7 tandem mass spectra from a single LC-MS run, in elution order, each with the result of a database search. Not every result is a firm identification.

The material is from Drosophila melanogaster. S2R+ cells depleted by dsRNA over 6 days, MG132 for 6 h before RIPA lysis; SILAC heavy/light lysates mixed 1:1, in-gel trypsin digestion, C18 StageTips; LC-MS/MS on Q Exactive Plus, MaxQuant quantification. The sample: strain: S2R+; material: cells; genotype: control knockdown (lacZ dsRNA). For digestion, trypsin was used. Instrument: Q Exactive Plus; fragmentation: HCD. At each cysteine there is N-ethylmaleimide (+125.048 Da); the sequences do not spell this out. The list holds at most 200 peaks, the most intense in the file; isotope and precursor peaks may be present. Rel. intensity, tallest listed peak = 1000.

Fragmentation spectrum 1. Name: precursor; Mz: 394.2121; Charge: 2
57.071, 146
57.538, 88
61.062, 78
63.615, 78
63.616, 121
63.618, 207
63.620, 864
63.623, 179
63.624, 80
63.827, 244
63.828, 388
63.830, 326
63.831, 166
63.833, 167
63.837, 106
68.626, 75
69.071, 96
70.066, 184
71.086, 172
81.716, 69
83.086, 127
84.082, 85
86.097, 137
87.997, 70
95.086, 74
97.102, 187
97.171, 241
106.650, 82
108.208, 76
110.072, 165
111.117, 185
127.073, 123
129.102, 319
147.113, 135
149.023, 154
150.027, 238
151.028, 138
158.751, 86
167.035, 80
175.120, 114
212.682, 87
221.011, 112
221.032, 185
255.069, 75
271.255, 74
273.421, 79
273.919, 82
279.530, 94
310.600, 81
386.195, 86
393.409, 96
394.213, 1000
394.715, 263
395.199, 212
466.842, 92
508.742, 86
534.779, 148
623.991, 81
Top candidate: unassigned
Neutral mass: 786.410 Da

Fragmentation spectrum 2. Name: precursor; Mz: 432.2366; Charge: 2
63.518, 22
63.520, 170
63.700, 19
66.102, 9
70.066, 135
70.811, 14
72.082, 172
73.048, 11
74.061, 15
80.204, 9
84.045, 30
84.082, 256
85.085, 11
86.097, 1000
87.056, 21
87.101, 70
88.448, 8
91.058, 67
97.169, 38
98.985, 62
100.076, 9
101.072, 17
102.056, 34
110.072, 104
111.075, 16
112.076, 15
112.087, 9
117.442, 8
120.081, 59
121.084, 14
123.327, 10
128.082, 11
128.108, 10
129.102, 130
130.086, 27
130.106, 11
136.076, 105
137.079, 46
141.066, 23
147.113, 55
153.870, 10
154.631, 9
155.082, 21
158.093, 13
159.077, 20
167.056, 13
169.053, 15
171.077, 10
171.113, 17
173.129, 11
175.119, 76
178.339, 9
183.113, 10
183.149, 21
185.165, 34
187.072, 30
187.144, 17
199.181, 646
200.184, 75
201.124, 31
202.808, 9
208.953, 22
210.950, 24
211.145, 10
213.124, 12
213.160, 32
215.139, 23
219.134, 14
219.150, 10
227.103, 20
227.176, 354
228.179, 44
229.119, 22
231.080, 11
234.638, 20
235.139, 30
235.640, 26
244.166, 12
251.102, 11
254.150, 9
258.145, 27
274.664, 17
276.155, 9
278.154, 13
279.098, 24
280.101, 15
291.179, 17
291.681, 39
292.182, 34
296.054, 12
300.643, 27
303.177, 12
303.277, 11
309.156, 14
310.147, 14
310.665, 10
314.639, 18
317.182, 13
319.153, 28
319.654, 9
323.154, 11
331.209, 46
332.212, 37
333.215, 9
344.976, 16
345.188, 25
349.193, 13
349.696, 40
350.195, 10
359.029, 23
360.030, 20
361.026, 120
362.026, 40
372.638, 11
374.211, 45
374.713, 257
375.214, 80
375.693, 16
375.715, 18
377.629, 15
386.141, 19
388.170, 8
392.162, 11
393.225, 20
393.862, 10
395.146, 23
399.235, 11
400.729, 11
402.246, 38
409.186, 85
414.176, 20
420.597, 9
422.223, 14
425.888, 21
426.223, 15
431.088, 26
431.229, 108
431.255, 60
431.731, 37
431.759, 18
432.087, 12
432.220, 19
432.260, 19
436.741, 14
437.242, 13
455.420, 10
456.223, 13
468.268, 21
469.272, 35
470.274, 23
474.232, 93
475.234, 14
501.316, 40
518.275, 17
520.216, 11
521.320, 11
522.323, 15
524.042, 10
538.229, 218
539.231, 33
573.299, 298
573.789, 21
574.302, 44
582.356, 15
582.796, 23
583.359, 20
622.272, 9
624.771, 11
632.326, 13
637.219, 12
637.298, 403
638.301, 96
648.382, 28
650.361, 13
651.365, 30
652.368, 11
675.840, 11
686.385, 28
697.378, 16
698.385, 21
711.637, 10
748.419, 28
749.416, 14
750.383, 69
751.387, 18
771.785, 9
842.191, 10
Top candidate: LLVESM[+15.9949]R 65%
Neutral mass: 862.459 Da
Peaks accounted for:
* 72.082 = immonium V
* 84.045 = immonium E-H2O
* 86.097 = immonium L/I
* 87.101 = immonium L/I isotope
* 102.056 = immonium E
* 112.087 = immonium R-NH3
* 158.093 = y1-NH3
* 175.119 = y1
* 185.165 = internal-LV-CO
* 199.181 = a2
* 200.184 = a2 isotope
* 201.124 = internal-VE-CO
* 213.160 = internal-LV
* 227.176 = b2
* 228.179 = b2 isotope
* 229.119 = internal-VE
* 310.147 = y5-H2O^2+
* 319.153 = y5^2+
* 319.654 = y5^2+ isotope
* 345.188 = y3-CH4SO
* 375.693 = y6^2+
* 392.162 = y3-NH3
* 409.186 = y3
* 474.232 = y4-CH4SO
* 475.234 = y4-CH4SO isotope
* 520.216 = y4-H2O
* 538.229 = y4
* 539.231 = y4 isotope
* 573.299 = y5-CH4SO
* 574.302 = y5-CH4SO isotope
* 637.298 = y5
* 638.301 = y5 isotope
* 686.385 = y6-CH4SO
* 750.383 = y6
* 751.387 = y6 isotope

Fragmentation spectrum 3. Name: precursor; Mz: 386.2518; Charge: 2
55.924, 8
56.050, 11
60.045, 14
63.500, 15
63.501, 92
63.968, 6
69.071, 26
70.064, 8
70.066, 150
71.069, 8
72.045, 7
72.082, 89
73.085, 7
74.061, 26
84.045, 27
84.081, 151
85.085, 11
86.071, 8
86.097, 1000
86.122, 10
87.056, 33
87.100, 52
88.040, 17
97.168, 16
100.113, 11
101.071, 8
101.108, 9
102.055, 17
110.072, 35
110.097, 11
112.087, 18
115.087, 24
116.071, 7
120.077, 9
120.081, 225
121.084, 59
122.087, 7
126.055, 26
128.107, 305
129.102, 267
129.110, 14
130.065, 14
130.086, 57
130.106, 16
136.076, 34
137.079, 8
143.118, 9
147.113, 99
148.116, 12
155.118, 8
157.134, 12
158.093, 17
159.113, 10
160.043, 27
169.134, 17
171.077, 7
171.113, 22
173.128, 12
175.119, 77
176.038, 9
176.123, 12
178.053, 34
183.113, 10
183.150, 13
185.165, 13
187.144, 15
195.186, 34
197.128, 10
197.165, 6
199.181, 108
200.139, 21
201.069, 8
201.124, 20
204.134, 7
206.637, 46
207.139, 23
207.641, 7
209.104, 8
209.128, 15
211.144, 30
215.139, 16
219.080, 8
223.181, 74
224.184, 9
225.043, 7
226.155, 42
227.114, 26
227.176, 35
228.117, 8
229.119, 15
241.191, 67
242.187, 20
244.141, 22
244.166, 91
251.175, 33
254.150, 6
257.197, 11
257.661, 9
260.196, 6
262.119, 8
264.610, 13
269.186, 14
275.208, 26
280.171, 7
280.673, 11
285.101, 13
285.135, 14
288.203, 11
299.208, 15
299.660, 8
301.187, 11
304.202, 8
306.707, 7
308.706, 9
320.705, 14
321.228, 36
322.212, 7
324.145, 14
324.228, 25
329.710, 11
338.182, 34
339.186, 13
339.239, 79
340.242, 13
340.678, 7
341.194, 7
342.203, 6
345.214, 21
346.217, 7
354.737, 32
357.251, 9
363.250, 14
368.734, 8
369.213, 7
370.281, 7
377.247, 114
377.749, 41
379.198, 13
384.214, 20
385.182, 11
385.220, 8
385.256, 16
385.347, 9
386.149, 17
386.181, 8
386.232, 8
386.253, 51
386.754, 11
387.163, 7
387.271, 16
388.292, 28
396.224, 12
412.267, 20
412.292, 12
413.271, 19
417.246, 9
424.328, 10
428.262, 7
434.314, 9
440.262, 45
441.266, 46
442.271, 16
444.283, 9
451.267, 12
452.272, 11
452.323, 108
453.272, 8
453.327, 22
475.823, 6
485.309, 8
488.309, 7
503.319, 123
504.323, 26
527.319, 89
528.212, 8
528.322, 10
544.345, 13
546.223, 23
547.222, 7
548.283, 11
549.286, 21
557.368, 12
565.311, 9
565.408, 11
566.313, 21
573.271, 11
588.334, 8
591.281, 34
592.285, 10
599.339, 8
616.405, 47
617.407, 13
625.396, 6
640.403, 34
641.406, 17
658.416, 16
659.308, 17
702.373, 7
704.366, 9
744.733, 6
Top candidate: not identified
Neutral mass: 770.489 Da

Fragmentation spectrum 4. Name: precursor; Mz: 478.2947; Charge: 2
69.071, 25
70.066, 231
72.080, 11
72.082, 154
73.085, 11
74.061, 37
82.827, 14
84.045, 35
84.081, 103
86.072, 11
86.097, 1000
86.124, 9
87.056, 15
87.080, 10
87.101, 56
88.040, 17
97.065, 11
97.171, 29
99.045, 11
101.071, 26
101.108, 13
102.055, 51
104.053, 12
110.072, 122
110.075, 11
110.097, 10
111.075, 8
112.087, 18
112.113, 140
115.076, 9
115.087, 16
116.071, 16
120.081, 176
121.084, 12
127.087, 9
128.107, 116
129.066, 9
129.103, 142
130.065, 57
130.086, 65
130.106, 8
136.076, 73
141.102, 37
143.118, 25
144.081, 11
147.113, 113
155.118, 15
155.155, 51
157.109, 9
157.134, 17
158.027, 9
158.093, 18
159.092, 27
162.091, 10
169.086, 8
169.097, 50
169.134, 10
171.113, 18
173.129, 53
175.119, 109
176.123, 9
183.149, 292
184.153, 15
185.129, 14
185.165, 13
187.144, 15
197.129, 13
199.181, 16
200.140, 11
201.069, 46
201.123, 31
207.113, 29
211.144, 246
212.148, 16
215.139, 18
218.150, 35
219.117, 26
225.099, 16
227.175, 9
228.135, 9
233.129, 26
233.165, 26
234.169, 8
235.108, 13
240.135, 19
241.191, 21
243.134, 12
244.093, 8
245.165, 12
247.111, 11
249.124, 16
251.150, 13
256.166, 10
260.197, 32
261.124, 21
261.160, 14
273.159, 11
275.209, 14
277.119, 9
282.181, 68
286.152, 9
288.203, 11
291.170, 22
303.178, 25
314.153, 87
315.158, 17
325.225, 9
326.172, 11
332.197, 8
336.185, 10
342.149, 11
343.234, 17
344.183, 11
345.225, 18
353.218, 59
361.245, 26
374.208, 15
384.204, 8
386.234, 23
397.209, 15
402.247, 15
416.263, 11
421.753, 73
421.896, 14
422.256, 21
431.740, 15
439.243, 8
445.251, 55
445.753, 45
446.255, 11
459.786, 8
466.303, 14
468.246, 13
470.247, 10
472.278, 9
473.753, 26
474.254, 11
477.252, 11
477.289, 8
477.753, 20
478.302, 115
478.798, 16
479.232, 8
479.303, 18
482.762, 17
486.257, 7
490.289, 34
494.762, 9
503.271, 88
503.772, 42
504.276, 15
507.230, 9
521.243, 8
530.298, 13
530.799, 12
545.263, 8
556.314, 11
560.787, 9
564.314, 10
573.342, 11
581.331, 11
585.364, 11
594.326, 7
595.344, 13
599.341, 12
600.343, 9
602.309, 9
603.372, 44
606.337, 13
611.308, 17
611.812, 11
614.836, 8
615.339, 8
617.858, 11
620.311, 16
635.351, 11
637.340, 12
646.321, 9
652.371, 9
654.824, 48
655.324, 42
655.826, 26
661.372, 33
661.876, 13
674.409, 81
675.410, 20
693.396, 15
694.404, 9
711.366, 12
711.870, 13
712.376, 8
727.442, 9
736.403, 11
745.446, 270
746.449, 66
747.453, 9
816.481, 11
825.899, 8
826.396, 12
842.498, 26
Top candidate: IPHPHVKK 40%
Neutral mass: 954.575 Da
Peaks accounted for:
* 70.066 = immonium P
* 72.082 = immonium V
* 73.085 = immonium V isotope
* 84.081 = immonium K-NH3
* 86.097 = immonium L/I
* 101.108 = immonium K
* 110.072 = immonium H
* 111.075 = immonium H isotope
* 129.103 = y1-H2O
* 130.086 = y1-NH3
* 130.106 = y1-H2O isotope
* 147.113 = y1
* 183.149 = a2
* 184.153 = a2 isotope
* 211.144 = b2
* 212.148 = b2 isotope
* 275.209 = y2
* 421.753 = y7^2+
* 422.256 = y7^2+ isotope
* 445.251 = b4
* 446.255 = b4 isotope
* 745.446 = y6
* 746.449 = y6 isotope
* 747.453 = y6 2nd isotope
* 842.498 = y7

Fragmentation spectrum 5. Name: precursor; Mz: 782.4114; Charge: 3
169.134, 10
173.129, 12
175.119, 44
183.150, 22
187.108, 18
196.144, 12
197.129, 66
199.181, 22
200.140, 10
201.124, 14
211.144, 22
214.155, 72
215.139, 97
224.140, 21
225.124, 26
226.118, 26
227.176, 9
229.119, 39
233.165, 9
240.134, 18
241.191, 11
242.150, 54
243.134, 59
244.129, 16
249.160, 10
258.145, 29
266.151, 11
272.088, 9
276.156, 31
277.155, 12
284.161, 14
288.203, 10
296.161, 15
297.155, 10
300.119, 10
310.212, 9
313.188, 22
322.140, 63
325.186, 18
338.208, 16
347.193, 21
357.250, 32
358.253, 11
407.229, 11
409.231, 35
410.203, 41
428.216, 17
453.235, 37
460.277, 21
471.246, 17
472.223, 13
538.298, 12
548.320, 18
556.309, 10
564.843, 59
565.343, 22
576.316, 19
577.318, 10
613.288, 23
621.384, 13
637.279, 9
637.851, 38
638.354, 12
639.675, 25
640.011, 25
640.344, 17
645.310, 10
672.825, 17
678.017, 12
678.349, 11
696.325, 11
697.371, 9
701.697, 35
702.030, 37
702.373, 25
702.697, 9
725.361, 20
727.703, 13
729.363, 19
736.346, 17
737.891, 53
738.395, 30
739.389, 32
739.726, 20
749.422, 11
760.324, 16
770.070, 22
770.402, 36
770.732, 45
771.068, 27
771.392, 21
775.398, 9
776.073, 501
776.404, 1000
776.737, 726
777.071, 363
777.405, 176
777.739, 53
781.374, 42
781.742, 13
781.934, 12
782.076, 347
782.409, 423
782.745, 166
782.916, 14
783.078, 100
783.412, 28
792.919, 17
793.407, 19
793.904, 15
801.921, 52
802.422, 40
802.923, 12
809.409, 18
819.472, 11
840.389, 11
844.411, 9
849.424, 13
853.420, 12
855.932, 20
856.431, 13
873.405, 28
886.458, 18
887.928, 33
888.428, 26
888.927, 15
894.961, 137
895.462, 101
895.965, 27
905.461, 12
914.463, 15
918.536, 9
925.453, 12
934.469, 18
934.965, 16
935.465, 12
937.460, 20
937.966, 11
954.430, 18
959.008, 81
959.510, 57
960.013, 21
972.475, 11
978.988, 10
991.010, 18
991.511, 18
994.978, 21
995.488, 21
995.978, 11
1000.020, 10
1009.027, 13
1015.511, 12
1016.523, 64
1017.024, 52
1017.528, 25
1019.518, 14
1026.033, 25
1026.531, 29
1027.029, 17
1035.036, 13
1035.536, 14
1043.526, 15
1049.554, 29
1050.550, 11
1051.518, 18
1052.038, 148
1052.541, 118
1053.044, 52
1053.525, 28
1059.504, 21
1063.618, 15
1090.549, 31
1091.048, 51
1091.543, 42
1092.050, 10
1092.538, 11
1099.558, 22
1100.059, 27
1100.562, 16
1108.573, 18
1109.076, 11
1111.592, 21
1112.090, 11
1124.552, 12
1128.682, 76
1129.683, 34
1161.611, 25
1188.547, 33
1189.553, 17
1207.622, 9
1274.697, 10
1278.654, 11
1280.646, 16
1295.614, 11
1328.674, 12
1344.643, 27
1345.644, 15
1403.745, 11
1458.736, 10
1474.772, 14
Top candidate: QLADKWQAELTSVREELAEK selected as M+1 90%
Molecular formula: C102H166N28O35 | Explained intensity: 74% | Backbone bonds with an ion: 14 of 19 | Neutral mass: 2344.212 Da (M+1 peak)
Peaks accounted for:
* 187.108 = internal-SV
* 197.129 = internal-LT-H2O
* 214.155 = a2
* 215.139 = internal-LT
* 224.140 = b2-H2O
* 225.124 = b2-NH3
* 242.150 = b2
* 243.134 = internal-EL
* 244.129 = internal-DK
* 258.145 = y2-H2O
* 276.156 = y2
* 296.161 = b3-NH3
* 313.188 = b3
* 347.193 = y3
* 410.203 = b4-H2O
* 428.216 = b4
* 460.277 = y4
* 471.246 = b8^2+
* 538.298 = b5-H2O
* 556.309 = b5
* 637.851 = y11^2+
* 638.354 = y11^2+ isotope
* 678.017 = y17^3+
* 678.349 = y17^3+ isotope
* 701.697 = y18^3+
* 702.030 = y18^3+ isotope
* 702.373 = y12^2+
* 725.361 = b6-NH3
* 737.891 = y13^2+
* 738.395 = y13^2+ isotope
* 739.389 = y19^3+
* 739.726 = y19^3+ isotope
* 776.073 = precursor-H2O^3+
* 776.404 = precursor-NH3^3+
* 776.737 = precursor-NH3^3+ isotope
* 777.071 = precursor-NH3^3+ 2nd isotope
* 777.405 = precursor-NH3^3+ 3rd isotope
* 782.076 = precursor^3+
* 782.409 = precursor^3+ isotope
* 782.745 = precursor^3+ 2nd isotope
* 783.078 = precursor^3+ 3rd isotope
* 792.919 = y14-H2O^2+
* 793.407 = y14-NH3^2+
* 793.904 = y14-NH3^2+ isotope
* 801.921 = y14^2+
* 802.422 = y14^2+ isotope
* 802.923 = y14^2+ 2nd isotope
* 853.420 = b7-NH3
* 894.961 = y15^2+
* 895.462 = y15^2+ isotope
* 895.965 = y15^2+ 2nd isotope
* 934.469 = b16-NH3^2+
* 934.965 = b16-NH3^2+ isotope
* 935.465 = b16-NH3^2+ 2nd isotope
* 959.008 = y16^2+
* 959.510 = y16^2+ isotope
* 960.013 = y16^2+ 2nd isotope
* 991.010 = b17-NH3^2+
* 991.511 = b17-NH3^2+ isotope
* 1016.523 = y17^2+
* 1017.024 = y17^2+ isotope
* 1017.528 = y17^2+ 2nd isotope
* 1026.033 = b18-H2O^2+
* 1026.531 = b18-H2O^2+ isotope
* 1027.029 = b18-H2O^2+ 2nd isotope
* 1035.036 = b18^2+
* 1035.536 = b18^2+ isotope
* 1052.038 = y18^2+
* 1052.541 = y18^2+ isotope
* 1053.044 = y18^2+ 2nd isotope
* 1090.549 = b19-H2O^2+
* 1091.048 = b19-NH3^2+
* 1091.543 = b19-NH3^2+ isotope
* 1092.050 = b19-NH3^2+ 2nd isotope
* 1099.558 = b19^2+
* 1100.059 = b19^2+ isotope
* 1100.562 = b19^2+ 2nd isotope
* 1108.573 = y19^2+
* 1109.076 = y19^2+ isotope
* 1161.611 = y10
* 1274.697 = y11
* 1403.745 = y12
* 1474.772 = y13

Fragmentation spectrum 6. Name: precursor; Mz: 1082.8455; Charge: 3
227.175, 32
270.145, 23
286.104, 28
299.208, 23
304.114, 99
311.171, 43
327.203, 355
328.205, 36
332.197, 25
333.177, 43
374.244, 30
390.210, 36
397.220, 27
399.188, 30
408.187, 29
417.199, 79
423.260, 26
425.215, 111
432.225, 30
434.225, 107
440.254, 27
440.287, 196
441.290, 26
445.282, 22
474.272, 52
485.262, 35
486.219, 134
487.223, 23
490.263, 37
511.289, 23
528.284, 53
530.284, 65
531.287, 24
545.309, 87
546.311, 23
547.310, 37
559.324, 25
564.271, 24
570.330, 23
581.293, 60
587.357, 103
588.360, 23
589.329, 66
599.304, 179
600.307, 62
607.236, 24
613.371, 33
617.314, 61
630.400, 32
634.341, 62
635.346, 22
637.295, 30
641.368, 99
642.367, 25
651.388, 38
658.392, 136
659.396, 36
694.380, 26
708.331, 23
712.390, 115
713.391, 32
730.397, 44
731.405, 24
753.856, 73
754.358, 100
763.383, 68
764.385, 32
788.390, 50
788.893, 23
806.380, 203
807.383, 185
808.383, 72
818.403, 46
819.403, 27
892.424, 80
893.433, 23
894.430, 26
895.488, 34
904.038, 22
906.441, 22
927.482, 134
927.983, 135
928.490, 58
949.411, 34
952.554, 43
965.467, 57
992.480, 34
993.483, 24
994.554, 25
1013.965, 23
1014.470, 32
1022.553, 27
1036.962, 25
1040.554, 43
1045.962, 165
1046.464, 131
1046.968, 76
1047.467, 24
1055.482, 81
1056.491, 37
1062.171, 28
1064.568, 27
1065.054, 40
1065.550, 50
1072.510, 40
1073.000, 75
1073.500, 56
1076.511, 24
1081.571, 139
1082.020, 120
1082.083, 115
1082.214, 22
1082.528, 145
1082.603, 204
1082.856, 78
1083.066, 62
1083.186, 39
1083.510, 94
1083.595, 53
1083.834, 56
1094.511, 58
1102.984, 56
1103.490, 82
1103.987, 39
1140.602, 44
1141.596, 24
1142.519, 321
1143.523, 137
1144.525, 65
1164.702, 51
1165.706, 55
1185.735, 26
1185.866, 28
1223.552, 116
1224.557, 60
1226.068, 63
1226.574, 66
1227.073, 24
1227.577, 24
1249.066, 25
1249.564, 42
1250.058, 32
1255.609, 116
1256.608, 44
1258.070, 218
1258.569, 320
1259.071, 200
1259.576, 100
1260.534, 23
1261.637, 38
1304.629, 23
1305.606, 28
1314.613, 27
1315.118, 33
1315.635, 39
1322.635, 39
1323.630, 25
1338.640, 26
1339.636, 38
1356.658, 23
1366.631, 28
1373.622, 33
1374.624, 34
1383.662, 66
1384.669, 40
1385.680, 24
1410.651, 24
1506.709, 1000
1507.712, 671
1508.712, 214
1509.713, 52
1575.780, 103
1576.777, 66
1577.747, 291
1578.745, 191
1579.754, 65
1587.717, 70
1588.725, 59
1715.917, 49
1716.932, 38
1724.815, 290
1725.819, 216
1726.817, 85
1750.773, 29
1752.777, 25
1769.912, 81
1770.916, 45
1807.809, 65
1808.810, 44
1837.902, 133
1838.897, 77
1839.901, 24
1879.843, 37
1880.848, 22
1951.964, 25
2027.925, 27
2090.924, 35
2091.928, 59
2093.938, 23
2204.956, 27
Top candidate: no peptide assigned
Neutral mass: 3245.515 Da
Several fragments fit a peptide of similar m/z: NVIIFAPSVEEFGGDVSVER/2 at m/z 1082.55, with b3 327.203, b4 440.287, y4 490.263, b5 587.357, y5 589.329, b6 658.392, y8 818.403, y9 965.467, y10 1094.511, y11 1223.552, y14 1506.709, y15 1577.747, y16 1724.815, y17 1837.902

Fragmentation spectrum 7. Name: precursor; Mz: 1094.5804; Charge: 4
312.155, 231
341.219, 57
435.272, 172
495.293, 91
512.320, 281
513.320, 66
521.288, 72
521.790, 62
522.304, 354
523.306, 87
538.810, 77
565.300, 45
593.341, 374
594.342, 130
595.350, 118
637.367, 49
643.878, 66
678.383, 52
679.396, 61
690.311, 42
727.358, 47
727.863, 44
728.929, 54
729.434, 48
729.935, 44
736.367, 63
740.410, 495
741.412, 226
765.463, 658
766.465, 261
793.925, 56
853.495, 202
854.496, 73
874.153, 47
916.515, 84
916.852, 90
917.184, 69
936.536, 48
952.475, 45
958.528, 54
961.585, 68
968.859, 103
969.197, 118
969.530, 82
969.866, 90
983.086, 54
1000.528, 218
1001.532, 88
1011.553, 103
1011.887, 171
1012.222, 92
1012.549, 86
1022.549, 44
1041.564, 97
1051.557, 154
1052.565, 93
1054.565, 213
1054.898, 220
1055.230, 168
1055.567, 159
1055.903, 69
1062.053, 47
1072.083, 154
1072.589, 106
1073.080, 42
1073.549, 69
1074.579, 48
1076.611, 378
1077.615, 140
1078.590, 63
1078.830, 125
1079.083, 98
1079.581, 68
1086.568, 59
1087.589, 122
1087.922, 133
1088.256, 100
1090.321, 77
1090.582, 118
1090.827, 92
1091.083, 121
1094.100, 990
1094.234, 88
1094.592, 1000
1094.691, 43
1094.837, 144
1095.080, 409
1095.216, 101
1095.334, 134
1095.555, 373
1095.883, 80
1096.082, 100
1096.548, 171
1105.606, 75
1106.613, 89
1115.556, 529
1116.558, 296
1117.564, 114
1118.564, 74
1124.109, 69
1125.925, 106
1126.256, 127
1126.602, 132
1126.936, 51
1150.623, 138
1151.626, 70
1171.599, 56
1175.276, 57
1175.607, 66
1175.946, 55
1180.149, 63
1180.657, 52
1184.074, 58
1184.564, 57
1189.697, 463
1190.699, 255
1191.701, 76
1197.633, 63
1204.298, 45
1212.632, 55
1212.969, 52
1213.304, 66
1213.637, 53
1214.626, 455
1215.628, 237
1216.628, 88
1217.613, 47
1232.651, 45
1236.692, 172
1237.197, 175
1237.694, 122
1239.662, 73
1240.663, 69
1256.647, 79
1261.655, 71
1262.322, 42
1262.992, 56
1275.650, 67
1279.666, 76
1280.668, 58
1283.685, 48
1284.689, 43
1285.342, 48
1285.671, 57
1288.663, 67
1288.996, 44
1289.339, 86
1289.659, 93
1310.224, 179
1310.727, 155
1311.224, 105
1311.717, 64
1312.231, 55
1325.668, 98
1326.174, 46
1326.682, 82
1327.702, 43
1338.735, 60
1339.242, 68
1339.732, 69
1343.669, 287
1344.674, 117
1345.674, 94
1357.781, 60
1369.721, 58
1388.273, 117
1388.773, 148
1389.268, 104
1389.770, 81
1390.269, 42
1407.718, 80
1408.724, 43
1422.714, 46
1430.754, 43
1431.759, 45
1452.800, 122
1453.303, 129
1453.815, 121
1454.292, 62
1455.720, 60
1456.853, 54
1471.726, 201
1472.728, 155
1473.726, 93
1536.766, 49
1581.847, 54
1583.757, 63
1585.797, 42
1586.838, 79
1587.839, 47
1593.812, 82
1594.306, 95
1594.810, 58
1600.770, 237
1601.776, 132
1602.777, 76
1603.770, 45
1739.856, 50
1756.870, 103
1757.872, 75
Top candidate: none found
Neutral mass: 4374.292 Da